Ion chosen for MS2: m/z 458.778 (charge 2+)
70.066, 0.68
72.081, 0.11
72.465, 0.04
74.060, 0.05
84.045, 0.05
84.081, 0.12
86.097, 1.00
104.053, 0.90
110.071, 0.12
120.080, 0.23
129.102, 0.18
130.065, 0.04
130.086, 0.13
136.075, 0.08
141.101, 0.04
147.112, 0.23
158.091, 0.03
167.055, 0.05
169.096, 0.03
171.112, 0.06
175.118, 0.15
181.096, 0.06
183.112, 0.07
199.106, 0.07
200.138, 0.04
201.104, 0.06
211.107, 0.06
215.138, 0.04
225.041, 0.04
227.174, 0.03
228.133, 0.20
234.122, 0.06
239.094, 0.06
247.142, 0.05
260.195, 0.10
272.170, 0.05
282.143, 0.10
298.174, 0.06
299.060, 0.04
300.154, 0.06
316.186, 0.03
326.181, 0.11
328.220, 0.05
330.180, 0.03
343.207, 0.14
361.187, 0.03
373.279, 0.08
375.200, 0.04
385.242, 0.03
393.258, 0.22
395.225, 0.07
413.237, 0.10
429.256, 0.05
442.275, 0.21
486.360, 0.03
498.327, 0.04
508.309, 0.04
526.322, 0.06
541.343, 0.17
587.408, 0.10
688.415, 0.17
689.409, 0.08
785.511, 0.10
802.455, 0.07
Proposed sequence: MPTTILLK
Probability correct: 95%
Mods: none; Formula: C42H77N9O11S; Explained intensity: 62%; Bonds covered: 6 of 7; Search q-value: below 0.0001; Taxon: Nitrospira moscoviensis; Observed mass: 915.541 Da
Fragment annotation:
86.097 imm L/I
104.053 imm M
70.066 imm P
147.112 y1
393.258 y7^2
129.102 y1-H2O
130.086 y1-NH3
84.081 imm K-NH3
785.511 y7
282.143 internal PTT-H2O
260.195 y2
587.408 y5
413.237 internal PTTI
373.279 y3
199.106 internal PT
181.096 internal PT-H2O
300.154 internal PTT
201.104 a2
298.174 internal TTI-H2O
526.322 internal PTTIL
171.112 internal PT-CO
74.060 imm T
328.220 internal TIL
215.138 internal TI
486.360 y4
227.174 internal IL
316.186 internal TTI
Another precursor seems to contribute: INFVVPAR, charge 2, m/z 458.27; its peaks: y1 175.118, b2 228.133, y3 343.207, b3 375.200, y4 442.275, y5 541.343, y6 688.415, y7 802.455

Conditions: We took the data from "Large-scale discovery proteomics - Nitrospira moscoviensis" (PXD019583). Organism(s): Nitrospira moscoviensis. Cleaved with trypsin. The peptides were measured on Q Exactive.